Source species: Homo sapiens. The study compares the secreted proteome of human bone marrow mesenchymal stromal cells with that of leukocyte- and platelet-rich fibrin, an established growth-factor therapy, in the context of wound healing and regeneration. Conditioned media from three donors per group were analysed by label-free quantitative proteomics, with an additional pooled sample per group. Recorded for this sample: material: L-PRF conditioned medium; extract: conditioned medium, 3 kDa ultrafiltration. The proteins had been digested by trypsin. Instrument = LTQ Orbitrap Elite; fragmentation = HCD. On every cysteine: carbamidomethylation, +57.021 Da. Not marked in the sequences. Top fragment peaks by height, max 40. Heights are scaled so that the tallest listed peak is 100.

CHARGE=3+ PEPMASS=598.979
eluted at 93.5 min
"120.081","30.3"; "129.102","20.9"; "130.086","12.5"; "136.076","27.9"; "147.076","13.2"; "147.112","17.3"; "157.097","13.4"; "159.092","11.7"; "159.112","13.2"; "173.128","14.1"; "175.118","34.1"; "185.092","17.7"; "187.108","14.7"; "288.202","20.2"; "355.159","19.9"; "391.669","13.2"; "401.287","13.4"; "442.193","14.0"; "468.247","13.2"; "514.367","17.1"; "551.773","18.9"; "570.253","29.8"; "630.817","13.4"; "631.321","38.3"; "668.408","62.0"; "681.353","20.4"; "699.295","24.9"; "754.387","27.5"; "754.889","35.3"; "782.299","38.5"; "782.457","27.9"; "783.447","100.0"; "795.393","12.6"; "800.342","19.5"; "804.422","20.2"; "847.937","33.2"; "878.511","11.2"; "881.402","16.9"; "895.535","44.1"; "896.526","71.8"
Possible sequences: {"SPEQQETVLDGN[Ammonia-loss]LIIR": 0.75, "something else": 0.25}
Precursor neutral mass: 1793.915 Da
Interpreted peaks: y1+ +R = 175.118, y2+ +I = 288.202, y3+ +I = 401.287, y4+ +L = 514.367, y6+ +GN[Ammonia-loss] = 668.408, y7+ +D = 783.447, y8+ +L = 896.526, b2+ +SP = 185.092, b4+ +EQ = 442.193, b5+ +Q = 570.253, b6+ +E = 699.295, b7+ +T = 800.342, y8-H2O+ = 878.511, b8-H2O+ = 881.402, a2+ = 157.097, internal-PEQ = 355.159